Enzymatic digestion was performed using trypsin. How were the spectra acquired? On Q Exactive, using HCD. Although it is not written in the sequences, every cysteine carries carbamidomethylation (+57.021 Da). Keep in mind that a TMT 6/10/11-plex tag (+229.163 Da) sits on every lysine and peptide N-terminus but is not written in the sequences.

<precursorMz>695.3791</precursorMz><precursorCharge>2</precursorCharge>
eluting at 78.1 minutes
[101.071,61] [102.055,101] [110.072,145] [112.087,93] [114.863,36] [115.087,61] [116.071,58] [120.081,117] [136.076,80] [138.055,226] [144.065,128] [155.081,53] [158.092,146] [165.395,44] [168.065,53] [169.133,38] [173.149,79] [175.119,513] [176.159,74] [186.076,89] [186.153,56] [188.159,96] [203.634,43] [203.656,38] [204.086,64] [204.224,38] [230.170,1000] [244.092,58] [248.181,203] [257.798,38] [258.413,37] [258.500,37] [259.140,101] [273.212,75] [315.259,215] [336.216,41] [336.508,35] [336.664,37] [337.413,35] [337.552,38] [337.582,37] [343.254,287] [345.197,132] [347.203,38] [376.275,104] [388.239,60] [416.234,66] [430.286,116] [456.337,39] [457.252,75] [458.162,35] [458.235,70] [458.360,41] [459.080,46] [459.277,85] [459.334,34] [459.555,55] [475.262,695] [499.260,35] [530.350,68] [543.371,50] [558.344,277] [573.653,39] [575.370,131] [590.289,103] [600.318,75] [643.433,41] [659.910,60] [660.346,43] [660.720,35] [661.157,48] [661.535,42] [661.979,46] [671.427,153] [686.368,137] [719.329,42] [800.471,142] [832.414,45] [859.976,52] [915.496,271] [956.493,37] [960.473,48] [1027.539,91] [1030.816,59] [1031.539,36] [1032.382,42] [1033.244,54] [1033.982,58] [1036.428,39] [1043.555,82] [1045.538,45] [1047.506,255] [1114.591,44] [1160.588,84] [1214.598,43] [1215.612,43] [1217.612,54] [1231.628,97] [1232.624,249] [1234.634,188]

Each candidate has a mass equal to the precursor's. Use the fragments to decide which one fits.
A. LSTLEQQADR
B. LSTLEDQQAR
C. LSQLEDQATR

C

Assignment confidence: 99%
Ion assignments:
* 101.07 = Imm-Q
* 102.06 = Imm-E
* 112.09 = Imm-R-NH3
* 158.09 = y1-NH3
* 175.12 = y1
* 230.17 = cleaved tag
* 259.14 = y2-NH3
* 315.26 = a1
* 343.25 = b1
* 347.20 = y3
* 430.29 = b2
* 457.25 = y4-H2O
* 458.24 = y4-NH3
* 475.26 = y4
* 530.35 = a3
* 558.34 = b3
* 590.29 = y5
* 643.43 = a4
* 671.43 = b4
* 686.37 = parent-H2O++
* 719.33 = y6
* 800.47 = b5
* 832.41 = y7
* 915.50 = b6
* 960.47 = y8
* 1043.56 = b7
* 1047.51 = y9
* 1114.59 = b8